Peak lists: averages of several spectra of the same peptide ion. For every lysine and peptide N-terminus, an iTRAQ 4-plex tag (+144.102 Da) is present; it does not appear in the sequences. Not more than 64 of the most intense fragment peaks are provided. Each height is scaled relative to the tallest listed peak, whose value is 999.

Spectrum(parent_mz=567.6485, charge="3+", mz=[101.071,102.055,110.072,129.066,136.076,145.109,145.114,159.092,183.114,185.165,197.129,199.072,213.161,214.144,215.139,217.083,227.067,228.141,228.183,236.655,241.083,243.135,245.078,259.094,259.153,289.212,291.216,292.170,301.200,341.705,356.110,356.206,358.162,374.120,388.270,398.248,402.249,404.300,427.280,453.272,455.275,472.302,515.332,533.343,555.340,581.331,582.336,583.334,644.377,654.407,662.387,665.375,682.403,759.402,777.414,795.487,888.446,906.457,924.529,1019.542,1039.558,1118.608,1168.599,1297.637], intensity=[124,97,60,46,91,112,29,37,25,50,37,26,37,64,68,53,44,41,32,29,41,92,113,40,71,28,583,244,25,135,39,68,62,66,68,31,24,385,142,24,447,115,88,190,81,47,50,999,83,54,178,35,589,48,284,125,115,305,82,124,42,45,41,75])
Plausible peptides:
* GGPVQVLEDEELK | very high, 99%
Elemental formula: C69[13C]6H125N17[15N]2O25
Marked peaks: 101.071: imm(Q); 102.055: imm(E); 145.109: cleaved tag; 185.165: internal VL-CO; 197.129: internal PV; 213.161: internal VL; 215.139: internal LE-CO; 217.083: internal ED-CO; 227.067: internal ED-H2O; 241.083: internal EE-H2O; 243.135: internal LE; 245.078: internal ED; 259.094: internal EE; 259.153: b2; 291.216: y1; 356.110: internal EDE-H2O; 356.206: b3; 358.162: internal LED; 374.120: internal EDE; 404.300: y2; 427.280: a4; 455.275: b4; 515.332: y3-H2O; 533.343: y3; 555.340: a5; 583.334: b5; 644.377: y4-H2O; 654.407: a6; 662.387: y4; 665.375: b6-NH3; 682.403: b6; 759.402: y5-H2O; 777.414: y5; 795.487: b7; 888.446: y6-H2O; 906.457: y6; 924.529: b8; 1019.542: y7; 1039.558: b9; 1118.608: y8; 1168.599: b10; 1297.637: b11

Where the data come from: The sample analysed here came from Plasmodium falciparum. These are HCD spectra.